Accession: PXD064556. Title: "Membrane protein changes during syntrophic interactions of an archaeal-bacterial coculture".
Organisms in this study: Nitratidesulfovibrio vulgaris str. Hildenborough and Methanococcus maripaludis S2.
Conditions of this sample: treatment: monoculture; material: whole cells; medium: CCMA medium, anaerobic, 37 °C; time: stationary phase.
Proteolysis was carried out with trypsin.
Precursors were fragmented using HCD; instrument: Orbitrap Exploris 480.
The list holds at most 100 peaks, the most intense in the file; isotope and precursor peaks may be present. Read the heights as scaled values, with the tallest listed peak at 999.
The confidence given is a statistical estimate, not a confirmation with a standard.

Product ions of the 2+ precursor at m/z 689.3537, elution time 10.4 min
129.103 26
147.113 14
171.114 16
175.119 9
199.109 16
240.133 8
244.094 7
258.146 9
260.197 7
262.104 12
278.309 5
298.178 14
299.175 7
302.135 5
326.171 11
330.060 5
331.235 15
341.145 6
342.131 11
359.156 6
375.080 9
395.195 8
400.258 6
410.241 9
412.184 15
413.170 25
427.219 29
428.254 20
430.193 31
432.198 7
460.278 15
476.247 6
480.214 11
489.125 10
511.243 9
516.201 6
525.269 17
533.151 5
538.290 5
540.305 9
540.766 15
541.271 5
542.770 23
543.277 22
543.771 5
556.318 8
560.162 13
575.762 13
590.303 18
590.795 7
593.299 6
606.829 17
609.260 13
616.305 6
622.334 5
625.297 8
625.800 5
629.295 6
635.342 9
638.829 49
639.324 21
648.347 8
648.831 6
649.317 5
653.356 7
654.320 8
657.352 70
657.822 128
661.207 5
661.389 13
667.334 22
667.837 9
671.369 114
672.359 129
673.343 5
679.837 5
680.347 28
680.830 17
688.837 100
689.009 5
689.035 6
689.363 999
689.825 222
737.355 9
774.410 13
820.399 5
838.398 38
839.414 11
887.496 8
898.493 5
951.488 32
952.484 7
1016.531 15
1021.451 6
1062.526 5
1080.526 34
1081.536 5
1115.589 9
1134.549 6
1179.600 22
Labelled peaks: y(1)-H2O = 129.103; y(1) = 147.113; a(2) = 171.114; b(2) = 199.109; y(2)-H2O = 258.146; b(3) = 298.178; int(PVE) = 326.171; b(4) = 427.219; y(8) 2+ = 476.247; y(4) = 480.214; b(5) = 540.305; y(9) 2+ = 540.766; y(9) 2+ isotope = 541.271; b(10)-H2O 2+ = 542.770; y(10) 2+ = 590.303; y(11)-CH4SO 2+ = 606.829; y(5) = 609.260; b(11) 2+ = 616.305; y(11) 2+ = 638.829; parent-CH4SO 2+ = 657.352; parent-H2O 2+ = 680.347; y(6) = 737.355; y(7)-H2O = 820.399; y(7) = 838.398; b(8) = 898.493; y(8) = 951.488; y(8) isotope = 952.484; y(9)-CH4SO = 1016.531; y(9)-H2O = 1062.526; y(9) = 1080.526; y(9) isotope = 1081.536; y(10) = 1179.600
Putative peptide: TPVEITKEGM(ox)EK, 99%
Elemental formula: C58H100N14O22S; Precursor mass error: +5.2 ppm; Bonds covered: 9 of 11; From protein: Signal recognition particle 54 kDa protein (srp54, Q6LX03); Precursor neutral mass: 1376.693 Da